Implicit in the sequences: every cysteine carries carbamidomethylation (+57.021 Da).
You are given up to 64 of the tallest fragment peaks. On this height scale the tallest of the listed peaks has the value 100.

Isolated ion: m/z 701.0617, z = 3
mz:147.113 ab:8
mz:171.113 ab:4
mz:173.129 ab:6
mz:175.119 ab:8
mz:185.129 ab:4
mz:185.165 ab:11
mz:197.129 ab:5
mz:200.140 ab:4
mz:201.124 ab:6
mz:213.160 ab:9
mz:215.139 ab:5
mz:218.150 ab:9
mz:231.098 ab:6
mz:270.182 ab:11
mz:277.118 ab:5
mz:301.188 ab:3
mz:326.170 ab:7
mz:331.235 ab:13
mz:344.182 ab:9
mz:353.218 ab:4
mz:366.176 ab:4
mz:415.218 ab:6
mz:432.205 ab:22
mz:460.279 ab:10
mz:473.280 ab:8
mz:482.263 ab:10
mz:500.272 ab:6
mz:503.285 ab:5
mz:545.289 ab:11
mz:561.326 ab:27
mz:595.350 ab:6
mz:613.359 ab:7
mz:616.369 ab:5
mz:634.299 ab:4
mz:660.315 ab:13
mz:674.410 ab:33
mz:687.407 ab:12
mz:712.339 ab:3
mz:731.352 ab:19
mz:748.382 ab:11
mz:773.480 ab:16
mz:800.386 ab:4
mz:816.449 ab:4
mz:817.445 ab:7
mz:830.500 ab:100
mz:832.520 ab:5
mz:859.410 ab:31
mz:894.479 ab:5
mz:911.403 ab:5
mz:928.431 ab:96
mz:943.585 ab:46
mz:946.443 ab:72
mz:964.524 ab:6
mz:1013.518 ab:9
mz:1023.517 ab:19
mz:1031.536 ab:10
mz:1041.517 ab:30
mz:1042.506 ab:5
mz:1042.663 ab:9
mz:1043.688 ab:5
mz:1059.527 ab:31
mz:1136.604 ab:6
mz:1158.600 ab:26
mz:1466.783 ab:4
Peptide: FFHIDAQSIVLGVLTELAK
P(correct): 99%
Calculated mass: 2100.1619 Da; Matched intensity: 79%; Cleavages seen: 16 of 18; Organism: Streptomyces rimosus; Measured neutral mass: 2100.163 Da; Order not fixed by the main ion series: F1-H3
Peak labels: y1 at 147.113; internal LG at 171.113; internal LA at 185.129; internal IV-CO at 185.165; internal LT-H2O at 197.129; y2-H2O at 200.140; y2-NH3 at 201.124; internal IV at 213.160; internal LT at 215.139; y2 at 218.150; internal TE at 231.098; internal VLG at 270.182; internal LTE-H2O at 326.170; y3 at 331.235; internal LTE at 344.182; b6++ at 366.176; internal TELA at 415.218; b3 at 432.205; y4 at 460.279; b4 at 545.289; y5 at 561.326; b5 at 660.315; y6 at 674.410; b6 at 731.352; y7 at 773.480; y8 at 830.500; b7 at 859.410; b8-H2O at 928.431; y9 at 943.585; b8 at 946.443; a9 at 1031.536; b9-H2O at 1041.517; b9-NH3 at 1042.506; b9 at 1059.527; b10 at 1158.600

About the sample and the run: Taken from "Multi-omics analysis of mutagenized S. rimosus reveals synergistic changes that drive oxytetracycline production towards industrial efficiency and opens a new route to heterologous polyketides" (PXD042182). The sample material stems from Streptomyces rimosus subsp. rimosus. Experimental condition: material: cells. Cleavage enzyme: trypsin. Data were collected on Q Exactive HF. Charge deconvolution was applied to those fragments whose charge was readable.